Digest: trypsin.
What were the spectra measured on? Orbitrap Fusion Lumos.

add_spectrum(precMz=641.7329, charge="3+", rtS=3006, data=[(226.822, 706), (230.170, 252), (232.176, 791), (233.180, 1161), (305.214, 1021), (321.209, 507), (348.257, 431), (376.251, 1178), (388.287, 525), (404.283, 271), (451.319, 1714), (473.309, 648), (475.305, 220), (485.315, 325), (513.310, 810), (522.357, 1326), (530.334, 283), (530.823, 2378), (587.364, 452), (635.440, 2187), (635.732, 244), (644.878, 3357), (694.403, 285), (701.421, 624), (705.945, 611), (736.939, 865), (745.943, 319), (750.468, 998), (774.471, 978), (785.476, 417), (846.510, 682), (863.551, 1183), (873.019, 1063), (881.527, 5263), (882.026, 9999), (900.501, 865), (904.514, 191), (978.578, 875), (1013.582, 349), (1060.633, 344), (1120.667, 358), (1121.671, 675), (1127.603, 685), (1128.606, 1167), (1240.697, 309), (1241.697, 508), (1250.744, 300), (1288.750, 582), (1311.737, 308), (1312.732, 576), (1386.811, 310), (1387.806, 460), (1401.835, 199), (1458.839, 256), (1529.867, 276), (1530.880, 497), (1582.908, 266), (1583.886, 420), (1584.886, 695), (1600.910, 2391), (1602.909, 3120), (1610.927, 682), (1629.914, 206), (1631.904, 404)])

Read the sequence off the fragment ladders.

The precursor, m/z 641.7329 with charge state 3+, has neutral mass 1922.177 Da.

y series, read from the C-terminus, beginning at water plus a proton (19.018):
y1 451.319: +432.301 = K(+304.21)
y2 522.357: +71.038 = A
y3 635.440: +113.083 = L/I
y4 750.468: +115.028 = D
y5 863.551: +113.083 = L/I
y6 978.578: +115.027 = D
Between the last y ion and the whole peptide (MH+): 944.61 = residues left unassigned

b series, N-terminal end first, starting from the mass of a proton (1.007):
b1 376.251: +375.244 = A with the terminal +304.21
b2 513.310: +137.059 = H
b4 1060.633: +547.323 = tentatively D + K(+304.21), order unknown
b6 1288.750: +228.117 = tentatively D + L/I, or E + V, order unknown
b7 1401.835: +113.085 = L/I
Interval from the last b ion to the full peptide (MH+ less H2O): 503.34 = tentatively A + K(+304.21), order unknown

Given the precursor mass, the b ion at 513.310 and the y ion at 978.578 break bonds that are 432.30 apart: K(+304.21)

The matching sequence is (+304.21)-AHK(+304.21)DLDLAK(+304.21), which has a calculated mass of 1922.177 Da. These steps cannot tell L from I.

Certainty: 99%
Peaks accounted for: 305.21 [tag ion]; 348.26 [a1]; 376.25 [b1]; 451.32 [y1]; 473.31 [b3++]; 485.32 [a2]; 513.31 [b2]; 522.36 [y2]; 530.82 [b4++]; 587.36 [b5++]; 635.44 [y3]; 635.73 [parent-H2O+++]; 644.88 [b6++]; 701.42 [b7++]; 705.95 [y7++]; 736.94 [b8++]; 750.47 [y4]; 774.47 [y8++]; 863.55 [y5]; 978.58 [y6]; 1060.63 [b4]; 1288.75 [b6]; 1401.84 [b7]